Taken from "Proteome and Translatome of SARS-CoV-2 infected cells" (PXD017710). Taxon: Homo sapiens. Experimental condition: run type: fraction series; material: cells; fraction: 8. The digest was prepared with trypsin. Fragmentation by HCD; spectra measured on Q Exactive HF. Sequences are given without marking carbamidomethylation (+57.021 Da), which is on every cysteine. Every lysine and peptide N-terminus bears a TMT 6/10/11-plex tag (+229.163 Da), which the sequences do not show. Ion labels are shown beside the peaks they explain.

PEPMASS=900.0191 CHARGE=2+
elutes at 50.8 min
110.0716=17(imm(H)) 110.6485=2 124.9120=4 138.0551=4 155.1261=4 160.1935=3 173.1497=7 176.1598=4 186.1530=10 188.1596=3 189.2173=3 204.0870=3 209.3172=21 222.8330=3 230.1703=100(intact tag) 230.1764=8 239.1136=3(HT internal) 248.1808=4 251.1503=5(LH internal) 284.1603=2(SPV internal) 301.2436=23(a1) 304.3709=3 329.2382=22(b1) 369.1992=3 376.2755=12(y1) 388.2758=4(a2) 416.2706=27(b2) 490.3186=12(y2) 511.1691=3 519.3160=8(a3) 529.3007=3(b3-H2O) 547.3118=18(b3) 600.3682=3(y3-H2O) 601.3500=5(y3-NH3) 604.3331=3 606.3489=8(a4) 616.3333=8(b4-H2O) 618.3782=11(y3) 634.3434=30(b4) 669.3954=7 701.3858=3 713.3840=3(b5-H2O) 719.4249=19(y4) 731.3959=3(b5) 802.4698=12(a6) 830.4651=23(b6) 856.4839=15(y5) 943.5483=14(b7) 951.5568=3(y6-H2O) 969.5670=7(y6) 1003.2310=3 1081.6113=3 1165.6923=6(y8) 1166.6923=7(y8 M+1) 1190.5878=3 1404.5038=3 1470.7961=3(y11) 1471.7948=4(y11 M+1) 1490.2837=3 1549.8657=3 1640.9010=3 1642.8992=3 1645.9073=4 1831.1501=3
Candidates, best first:
#1 VSMSPVLHTQNK | 0.99
Modified residues: only the fixed ones
Elemental formula: C73[13C]8H137N19[15N]2O22S
Monoisotopic mass: 1798.0177 Da
Mass error: +3.3 ppm
Explained intensity: 77%
Bond coverage: 11 of 11
Protein: Nuclear pore membrane glycoprotein 210 (NUP210, Q8TEM1)
Protein's organism: Homo sapiens
Measured neutral mass: 1798.024 Da
Order not fixed by the main ion series: none